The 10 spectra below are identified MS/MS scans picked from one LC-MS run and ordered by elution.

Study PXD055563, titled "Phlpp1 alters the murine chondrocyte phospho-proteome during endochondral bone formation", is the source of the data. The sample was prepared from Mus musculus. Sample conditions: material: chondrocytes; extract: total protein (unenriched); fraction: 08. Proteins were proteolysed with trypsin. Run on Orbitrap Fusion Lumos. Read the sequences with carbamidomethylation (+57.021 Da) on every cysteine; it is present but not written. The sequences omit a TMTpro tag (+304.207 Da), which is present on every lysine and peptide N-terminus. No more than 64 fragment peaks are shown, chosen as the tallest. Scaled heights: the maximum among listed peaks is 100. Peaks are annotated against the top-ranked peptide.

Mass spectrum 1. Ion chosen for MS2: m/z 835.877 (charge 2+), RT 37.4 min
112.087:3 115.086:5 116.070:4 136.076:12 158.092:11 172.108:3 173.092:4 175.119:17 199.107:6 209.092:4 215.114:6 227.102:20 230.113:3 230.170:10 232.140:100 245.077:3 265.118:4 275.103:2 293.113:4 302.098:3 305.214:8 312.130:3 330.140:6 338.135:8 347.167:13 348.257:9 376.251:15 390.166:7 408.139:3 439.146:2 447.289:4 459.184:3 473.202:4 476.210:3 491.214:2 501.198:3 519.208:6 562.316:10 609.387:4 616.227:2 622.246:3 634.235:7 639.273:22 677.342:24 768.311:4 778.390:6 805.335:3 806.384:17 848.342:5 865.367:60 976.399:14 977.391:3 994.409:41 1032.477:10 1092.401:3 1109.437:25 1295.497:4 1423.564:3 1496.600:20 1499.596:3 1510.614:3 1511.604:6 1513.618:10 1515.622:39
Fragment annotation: y2 232.14, y7 865.37, y8 994.41, y9 1109.44, b4 677.34, y5 639.27, internal-EP 227.10, b5 806.38, y1 175.12, b1 376.25, y8-18 976.40, y3 347.17, imm Y 136.08, y1-17 158.09, b3 562.32, b7 1032.48, a1 348.26, whole tag 305.21, internal-PEYED 634.24, internal-PEY 390.17, y2-17 215.11, internal-EP-28 199.11, internal-EPEY 519.21, a5 778.39, y3-17 330.14, y7-17 848.34, internal-EP-18 209.09, b2 447.29, y11 1295.50, internal-EY 293.11, internal-EY-28 265.12, y6 768.31, y4 476.21, y9-17 1092.40, y8-17 977.39, y5-17 622.25, internal-DE 245.08, internal-YED 408.14, y4-17 459.18, internal-ADD 302.10, imm R-17 112.09, internal-EY-18 275.10
ID: AADDEPEYEDGR
Confidence in the match: 99%
Intensity explained: 78% | Backbone bonds with an ion: 11 of 11 | Order not shown by the fragments: none

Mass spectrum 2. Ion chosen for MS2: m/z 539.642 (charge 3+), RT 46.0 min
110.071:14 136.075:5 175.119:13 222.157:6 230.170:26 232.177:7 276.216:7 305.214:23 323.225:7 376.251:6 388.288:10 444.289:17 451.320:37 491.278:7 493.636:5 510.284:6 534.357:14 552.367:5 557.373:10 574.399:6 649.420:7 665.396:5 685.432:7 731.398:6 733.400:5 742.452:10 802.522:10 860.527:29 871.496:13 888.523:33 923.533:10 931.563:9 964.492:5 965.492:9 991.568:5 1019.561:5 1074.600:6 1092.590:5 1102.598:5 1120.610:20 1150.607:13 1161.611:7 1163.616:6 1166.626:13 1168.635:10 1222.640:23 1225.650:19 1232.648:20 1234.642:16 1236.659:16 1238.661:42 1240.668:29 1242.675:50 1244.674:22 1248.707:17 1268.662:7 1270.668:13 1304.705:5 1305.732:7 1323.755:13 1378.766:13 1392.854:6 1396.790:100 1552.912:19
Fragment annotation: y1 451.32, b5 888.52, a5 860.53, whole tag 305.21, y2-64 534.36, b5-17 871.50, b2-17 557.37, b4-17 742.45, b3-17 685.43, b6(2+) 510.28, b2 574.40, b6 1019.56, b7-64 1102.60, a6 991.57, y3-64 665.40
ID: RLQGEMM[+15.9949]K
Confidence in the match: 90%
Intensity explained: 22% | Backbone bonds with an ion: 4 of 7 | Order not shown by the fragments: R1-L2, Q3-E5

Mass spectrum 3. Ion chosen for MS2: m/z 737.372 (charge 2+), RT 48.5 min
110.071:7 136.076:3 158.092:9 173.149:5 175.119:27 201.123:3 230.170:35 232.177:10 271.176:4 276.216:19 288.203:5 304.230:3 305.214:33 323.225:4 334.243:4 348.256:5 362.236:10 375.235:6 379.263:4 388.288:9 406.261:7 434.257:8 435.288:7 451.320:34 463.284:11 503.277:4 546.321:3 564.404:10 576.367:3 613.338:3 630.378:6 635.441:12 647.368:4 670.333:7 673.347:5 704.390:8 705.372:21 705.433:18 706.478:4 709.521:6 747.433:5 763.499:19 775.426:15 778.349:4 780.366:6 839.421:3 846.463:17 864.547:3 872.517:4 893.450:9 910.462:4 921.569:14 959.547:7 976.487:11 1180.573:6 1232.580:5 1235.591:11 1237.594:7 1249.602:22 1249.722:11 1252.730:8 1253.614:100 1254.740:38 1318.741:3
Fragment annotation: whole tag 305.21, y1 175.12, precursor-64(2+) 705.37, y9-64 976.49, y8 893.45, y1-17 158.09, b1 434.26, a1 406.26, y3 375.24, y7 780.37, b3-64 630.38, y2 288.20, y2-17 271.18
ID: EM[+15.9949]LASCSSLR
Confidence in the match: 90%
Intensity explained: 21% | Backbone bonds with an ion: 6 of 9 | Order not shown by the fragments: A4-S7
Further peaks fit a co-eluting peptide: GTM[+15.9949]TGAALK, charge 2, m/z 737.43; its peaks: y1 451.32, b2 463.28, y2 564.40, y3 635.44, y4 706.48, y5 763.50, b6 839.42, y6 864.55, b7 910.46

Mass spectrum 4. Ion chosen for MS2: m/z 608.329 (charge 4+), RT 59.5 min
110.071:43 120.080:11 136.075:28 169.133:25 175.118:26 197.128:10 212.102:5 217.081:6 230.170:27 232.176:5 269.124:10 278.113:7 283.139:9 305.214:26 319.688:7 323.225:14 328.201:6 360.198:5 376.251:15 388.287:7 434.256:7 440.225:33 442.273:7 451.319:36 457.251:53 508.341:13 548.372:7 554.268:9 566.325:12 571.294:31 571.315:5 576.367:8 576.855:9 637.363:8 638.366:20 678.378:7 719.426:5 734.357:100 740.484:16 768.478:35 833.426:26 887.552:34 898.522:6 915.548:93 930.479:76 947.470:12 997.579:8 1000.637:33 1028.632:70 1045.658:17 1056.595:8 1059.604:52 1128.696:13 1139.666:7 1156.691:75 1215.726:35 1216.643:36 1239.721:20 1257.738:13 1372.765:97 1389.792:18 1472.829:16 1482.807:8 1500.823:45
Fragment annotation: y6 734.36, b5 915.55, y4 457.25, imm H 110.07, b4 768.48, a5 887.55, y4-17 440.23, y5 571.29, imm Y 136.08, y1 175.12, whole tag 305.21, b3-17 638.37, a4 740.48, b12(3+) 566.33, imm F 120.08, internal-NPG 269.12, internal-PGQ 283.14, y5-17 554.27, b3-17(2+) 319.69, b3(2+) 328.20, b5-17 898.52, y3 360.20
ID: RGHIFVQTDQPIYNPGQR
Confidence in the match: 90%
Intensity explained: 40% | Backbone bonds with an ion: 8 of 17 | Order not shown by the fragments: R1-H3, V6-I12, G16-Q17

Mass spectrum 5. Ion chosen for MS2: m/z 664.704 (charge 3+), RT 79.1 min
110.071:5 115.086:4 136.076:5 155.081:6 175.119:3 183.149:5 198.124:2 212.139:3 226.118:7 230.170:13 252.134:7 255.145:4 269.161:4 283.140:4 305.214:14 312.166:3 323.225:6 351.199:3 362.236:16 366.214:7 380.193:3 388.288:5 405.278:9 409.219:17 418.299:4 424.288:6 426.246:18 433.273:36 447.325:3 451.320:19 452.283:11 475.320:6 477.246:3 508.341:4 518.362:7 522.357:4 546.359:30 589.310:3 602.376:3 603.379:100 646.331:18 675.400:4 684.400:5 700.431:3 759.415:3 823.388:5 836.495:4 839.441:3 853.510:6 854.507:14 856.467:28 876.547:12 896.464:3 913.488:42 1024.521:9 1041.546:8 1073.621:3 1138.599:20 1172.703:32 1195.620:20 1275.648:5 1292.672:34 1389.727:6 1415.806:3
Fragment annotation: b4 603.38, y9 913.49, b2 433.27, y13 1292.67, b3 546.36, y8 856.47, y11 1138.60, y12 1195.62, y4 426.25, y6 646.33, y4-17 409.22, b1 362.24, b7 854.51, whole tag 305.21, y10-17 1024.52, a2 405.28, y10 1041.55, internal-PQ 226.12, internal-GPP 252.13, a3 518.36, internal-GP 155.08, y14 1389.73, imm Y 136.08, y13-17 1275.65, y2-17 255.15, internal-GPQ 283.14, b7-18 836.50, y5 589.31, y8-17 839.44, y7 759.42, y3-17 312.17, y1 175.12, b5 700.43, internal-PPGPQ 477.25, internal-PGPQ 380.19, y9-17 896.46, internal-PQ-28 198.12
ID: GALGPPGPQGPIGYPGPR
Confidence in the match: 99%
Intensity explained: 74% | Backbone bonds with an ion: 15 of 17 | Order not shown by the fragments: P15-P17

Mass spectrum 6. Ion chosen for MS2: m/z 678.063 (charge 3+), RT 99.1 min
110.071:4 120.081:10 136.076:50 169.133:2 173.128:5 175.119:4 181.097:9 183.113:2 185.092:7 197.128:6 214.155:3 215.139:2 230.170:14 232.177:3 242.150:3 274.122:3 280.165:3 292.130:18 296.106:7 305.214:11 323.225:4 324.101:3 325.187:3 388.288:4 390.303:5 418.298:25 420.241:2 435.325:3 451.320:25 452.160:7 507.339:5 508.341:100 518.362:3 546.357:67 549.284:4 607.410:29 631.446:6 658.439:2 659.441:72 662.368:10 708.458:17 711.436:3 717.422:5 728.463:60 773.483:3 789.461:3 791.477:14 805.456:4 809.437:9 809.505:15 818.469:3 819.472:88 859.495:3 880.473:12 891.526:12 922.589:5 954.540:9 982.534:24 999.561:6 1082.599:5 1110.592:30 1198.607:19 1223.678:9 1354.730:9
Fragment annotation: y2 508.34, b4 819.47, b3 659.44, b2 546.36, imm Y 136.08, b6 1110.59, y3 607.41, y1 451.32, b1 418.30, b5 982.53, internal-YQ 292.13, y4 708.46, y5 809.51, a4 791.48, whole tag 305.21, b7 1223.68, a5 954.54, internal-CY-28 296.11, internal-CYQ 452.16, a3 631.45, internal-LT-18 197.13, a1 390.30, y6 922.59, a6 1082.60, internal-CY 324.10, internal-LC 274.12, internal-QL 242.15, a2 518.36, internal-QL-28 214.16, internal-LT 215.14
ID: LQLCYQLTTVGK
Confidence in the match: 99%
Intensity explained: 73% | Backbone bonds with an ion: 11 of 11 | Order not shown by the fragments: none

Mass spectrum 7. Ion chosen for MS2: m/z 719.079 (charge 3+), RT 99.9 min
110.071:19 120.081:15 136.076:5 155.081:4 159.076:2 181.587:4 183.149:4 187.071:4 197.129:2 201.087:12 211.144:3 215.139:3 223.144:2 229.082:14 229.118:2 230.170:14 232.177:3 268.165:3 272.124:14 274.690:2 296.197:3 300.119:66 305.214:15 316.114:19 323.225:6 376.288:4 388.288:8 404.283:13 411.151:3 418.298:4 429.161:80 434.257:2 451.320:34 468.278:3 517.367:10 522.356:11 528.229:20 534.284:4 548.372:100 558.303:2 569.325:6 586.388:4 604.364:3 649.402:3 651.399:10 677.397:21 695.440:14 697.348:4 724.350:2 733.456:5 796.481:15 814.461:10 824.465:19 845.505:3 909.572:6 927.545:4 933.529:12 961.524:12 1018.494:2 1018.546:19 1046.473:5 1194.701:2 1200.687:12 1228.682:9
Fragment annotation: y1 451.32, b3 677.40, b6 1018.55, imm H 110.07, b4 824.47, whole tag 305.21, imm F 120.08, b1 404.28, a5 933.53, b5 961.52, a8 1200.69, y2 522.36, y4 814.46, b2 517.37, y3 651.40, b8 1228.68, imm Y 136.08, y5 927.55, a1 376.29, a3 649.40, internal-GPL 268.17, y8 1194.70, b7(2+) 558.30
ID: VLCFHGPLLYEAK
Confidence in the match: 99%
Intensity explained: 36% | Backbone bonds with an ion: 12 of 12 | Order not shown by the fragments: none

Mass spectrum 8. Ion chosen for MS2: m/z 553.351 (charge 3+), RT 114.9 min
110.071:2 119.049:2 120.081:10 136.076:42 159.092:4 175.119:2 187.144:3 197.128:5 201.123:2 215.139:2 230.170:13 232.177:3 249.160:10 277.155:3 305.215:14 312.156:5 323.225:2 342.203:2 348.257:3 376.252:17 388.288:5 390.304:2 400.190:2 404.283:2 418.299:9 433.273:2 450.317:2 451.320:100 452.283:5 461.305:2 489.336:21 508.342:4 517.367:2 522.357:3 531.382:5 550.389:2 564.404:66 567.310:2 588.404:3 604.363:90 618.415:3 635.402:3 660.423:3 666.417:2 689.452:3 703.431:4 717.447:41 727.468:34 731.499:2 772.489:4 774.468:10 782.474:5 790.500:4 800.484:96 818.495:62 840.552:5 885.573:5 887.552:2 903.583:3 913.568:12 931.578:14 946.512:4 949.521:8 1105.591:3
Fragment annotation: y1 451.32, b5-18 800.48, b3 604.36, y2 564.40, b5 818.50, imm Y 136.08, b4 717.45, y3 727.47, b2 489.34, b1 376.25, b6 931.58, whole tag 305.22, b6-18 913.57, internal-LY-28 249.16, internal-LT-18 197.13, y4 840.55, a5 790.50, internal-LY 277.16, a1 348.26, internal-LT-28 187.14, a6 903.58, a4 689.45, internal-LDL 342.20, internal-LT 215.14
ID: ALDLTLYLK
Confidence in the match: 99%
Intensity explained: 81% | Backbone bonds with an ion: 8 of 8 | Order not shown by the fragments: none

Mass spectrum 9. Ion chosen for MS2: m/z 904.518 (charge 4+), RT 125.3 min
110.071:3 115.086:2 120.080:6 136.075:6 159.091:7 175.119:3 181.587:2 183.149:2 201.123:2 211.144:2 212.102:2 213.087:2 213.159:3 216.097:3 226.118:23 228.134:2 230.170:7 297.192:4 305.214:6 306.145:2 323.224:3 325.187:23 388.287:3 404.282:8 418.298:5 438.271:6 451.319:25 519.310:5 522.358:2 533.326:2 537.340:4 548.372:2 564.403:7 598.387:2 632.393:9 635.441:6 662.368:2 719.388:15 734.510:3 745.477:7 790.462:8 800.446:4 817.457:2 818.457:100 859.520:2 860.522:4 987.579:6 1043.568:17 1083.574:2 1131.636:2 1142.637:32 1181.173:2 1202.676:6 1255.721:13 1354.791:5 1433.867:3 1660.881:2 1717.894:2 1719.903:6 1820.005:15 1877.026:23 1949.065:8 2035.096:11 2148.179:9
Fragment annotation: b5 818.46, b8 1142.64, y1 451.32, internal-PQ 226.12, y15 1877.03, internal-VPQ 325.19, b7 1043.57, y14 1820.01, b4 719.39, b9 1255.72, y17 2035.10, y18 2148.18, b1 404.28, a5 790.46, y2 564.40, internal-PQVL 438.27, whole tag 305.21, y3 635.44, b10 1354.79, internal-PQVLV 537.34, b5-18 800.45, y10 1433.87, internal-SAG 216.10, y4 734.51, internal-VL 213.16, internal-IS 201.12, internal-QV 228.13, b2 533.33, b3 662.37
ID: VEEGVPQVLVLISAGPSSDEIRDSVVALK
Confidence in the match: 99%
Intensity explained: 74% | Backbone bonds with an ion: 18 of 28 | Order not shown by the fragments: P6-Q7, S13-A14, P16-D19, E20-V25

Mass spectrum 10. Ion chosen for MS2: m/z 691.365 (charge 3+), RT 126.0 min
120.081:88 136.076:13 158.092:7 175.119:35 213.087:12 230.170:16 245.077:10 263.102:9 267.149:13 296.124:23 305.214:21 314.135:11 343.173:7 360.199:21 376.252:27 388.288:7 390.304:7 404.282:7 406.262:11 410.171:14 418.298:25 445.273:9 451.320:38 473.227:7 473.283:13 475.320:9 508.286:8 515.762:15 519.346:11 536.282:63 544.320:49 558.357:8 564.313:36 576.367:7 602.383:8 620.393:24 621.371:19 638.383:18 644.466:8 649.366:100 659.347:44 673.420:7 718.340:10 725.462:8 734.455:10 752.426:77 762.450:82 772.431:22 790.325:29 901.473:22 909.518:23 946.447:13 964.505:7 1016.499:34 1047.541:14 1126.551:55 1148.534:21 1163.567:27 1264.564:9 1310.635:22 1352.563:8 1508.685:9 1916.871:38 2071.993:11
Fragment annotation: b3 649.37, imm F 120.08, b4 762.45, b2 536.28, y6 544.32, y7 659.35, y1 175.12, y10 1016.50, b1 376.25, y11 1163.57, b5 909.52, y9 901.47, y12 1310.64, y8 772.43, whole tag 305.21, y4 360.20, a3 621.37, internal-FFD 410.17, y5 473.28, a4 734.46, internal-DE 245.08, internal-FD 263.10, a2 508.29, y4-17 343.17, y1-17 158.09
ID: ACLIFFDEIDAIGGAR
Confidence in the match: 99%
Intensity explained: 54% | Backbone bonds with an ion: 13 of 15 | Order not shown by the fragments: G13-A15